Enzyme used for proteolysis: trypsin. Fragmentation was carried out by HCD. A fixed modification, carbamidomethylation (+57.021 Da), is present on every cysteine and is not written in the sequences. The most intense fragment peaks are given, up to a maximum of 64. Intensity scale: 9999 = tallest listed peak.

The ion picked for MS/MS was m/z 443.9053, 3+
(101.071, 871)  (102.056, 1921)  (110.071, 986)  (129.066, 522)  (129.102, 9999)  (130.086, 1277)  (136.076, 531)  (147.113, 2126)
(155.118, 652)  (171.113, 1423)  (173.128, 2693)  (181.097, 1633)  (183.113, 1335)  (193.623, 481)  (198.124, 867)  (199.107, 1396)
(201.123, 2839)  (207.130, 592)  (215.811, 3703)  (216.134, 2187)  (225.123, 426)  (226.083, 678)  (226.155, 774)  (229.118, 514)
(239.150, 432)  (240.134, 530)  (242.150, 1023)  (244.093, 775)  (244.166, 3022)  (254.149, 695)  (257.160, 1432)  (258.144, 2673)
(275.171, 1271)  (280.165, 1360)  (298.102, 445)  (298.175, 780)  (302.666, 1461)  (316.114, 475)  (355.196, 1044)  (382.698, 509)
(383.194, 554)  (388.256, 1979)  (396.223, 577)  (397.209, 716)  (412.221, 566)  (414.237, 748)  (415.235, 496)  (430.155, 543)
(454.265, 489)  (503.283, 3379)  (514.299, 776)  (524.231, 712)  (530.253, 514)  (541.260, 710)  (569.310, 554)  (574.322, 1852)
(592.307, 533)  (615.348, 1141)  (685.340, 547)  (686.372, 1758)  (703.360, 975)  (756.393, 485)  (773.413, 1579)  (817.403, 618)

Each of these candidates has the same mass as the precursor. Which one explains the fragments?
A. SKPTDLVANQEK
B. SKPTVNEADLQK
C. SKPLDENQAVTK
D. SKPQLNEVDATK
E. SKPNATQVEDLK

B. Matched b and y fragment ions: 4 for A, 12 for B, 3 for C, 3 for D and 3 for E.

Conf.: high, 99%
Fragment annotation:
| m/z | ion |
|---|---|
| 147.113 | y1 |
| 275.171 | y2 |
| 388.256 | y3 |
| 503.283 | y4 |
| 574.322 | y5 |
| 703.360 | y6 |
| 817.403 | y7 |
| 216.134 | b2 |
| 414.237 | b4 |
| 257.160 | b5++ |
| 756.393 | b7 |
| 592.307 | b11++ |
| 129.102 | y1-H2O |
| 130.086 | y1-NH3 |
| 258.144 | y2-NH3 |
| 685.340 | y6-H2O |
| 198.124 | b2-H2O |
| 199.107 | b2-NH3 |
| 396.223 | b4-H2O |
| 397.209 | b4-NH3 |
| 280.165 | PTV-H2O internal |
| 298.102 | EAD-H2O internal |
| 298.175 | PTV internal |
| 316.114 | EAD internal |
| 412.221 | PTVN internal |
| 430.155 | NEAD internal |
| 541.260 | PTVNE internal |
| 101.071 | Imm-Q |
| 102.056 | Imm-E |